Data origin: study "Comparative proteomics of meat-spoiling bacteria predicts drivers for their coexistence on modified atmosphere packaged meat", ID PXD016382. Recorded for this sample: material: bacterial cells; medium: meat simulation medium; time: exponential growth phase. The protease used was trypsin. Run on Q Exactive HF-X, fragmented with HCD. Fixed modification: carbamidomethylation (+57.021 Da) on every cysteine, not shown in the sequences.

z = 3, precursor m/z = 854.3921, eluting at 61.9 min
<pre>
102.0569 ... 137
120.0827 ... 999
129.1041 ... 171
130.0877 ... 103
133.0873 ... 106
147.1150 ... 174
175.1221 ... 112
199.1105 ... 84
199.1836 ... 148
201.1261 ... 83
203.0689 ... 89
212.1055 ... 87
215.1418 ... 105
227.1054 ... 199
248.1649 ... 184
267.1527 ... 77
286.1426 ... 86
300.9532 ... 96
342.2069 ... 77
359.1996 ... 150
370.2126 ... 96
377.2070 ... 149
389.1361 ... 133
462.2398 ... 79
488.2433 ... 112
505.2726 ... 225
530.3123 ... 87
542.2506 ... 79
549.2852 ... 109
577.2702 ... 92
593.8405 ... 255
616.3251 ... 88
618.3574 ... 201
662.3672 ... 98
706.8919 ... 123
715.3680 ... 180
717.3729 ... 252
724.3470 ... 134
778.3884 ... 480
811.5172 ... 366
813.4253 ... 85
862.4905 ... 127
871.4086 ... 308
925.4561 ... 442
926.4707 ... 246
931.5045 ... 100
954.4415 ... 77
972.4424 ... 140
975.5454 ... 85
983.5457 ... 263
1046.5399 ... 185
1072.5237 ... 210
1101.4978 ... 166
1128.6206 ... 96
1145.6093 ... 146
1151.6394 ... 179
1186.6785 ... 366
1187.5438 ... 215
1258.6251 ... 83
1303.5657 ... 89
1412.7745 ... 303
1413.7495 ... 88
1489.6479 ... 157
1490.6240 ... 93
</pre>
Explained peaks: {"147.1150": "y1", "248.1649": "y2", "377.2070": "y3", "505.2726": "y4", "618.3574": "y5", "778.3884": "y6", "925.4561": "y7", "1072.5237": "y8", "1187.5438": "y9", "462.2398": "b4", "577.2702": "b5", "724.3470": "b6", "871.4086": "b7", "972.4424": "b8", "1101.4978": "b9", "1303.5657": "b11", "1489.6479": "b13", "129.1041": "y1-H2O", "130.0877": "y1-NH3", "359.1996": "y3-H2O", "488.2433": "y4-NH3", "954.4415": "b8-H2O", "542.2506": "b9-H2O²⁺", "203.0689": "int SD", "389.1361": "int SDAD", "102.0569": "imm. E", "120.0827": "imm. F"}
Candidates, best first:
- KGFEDFFTESDADFFCLQETK 0.99
Molecular formula: C116H161N25O39S
Cleavages seen: 16 of 20
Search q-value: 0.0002
Protein match: Apurinic/apyrimidinic endonuclease (xth, A0A1D2LXK3)
Residues: 17-37
Another precursor seems to contribute: FLHTLSNLGPAPEPNLTVLWSTR/3 at m/z 855.14, with y1 175.1221, y4 549.2852, y5 662.3672, y7 862.4905, b9 983.5457, b11 1151.6394, y10 1186.6785, y12 1412.7745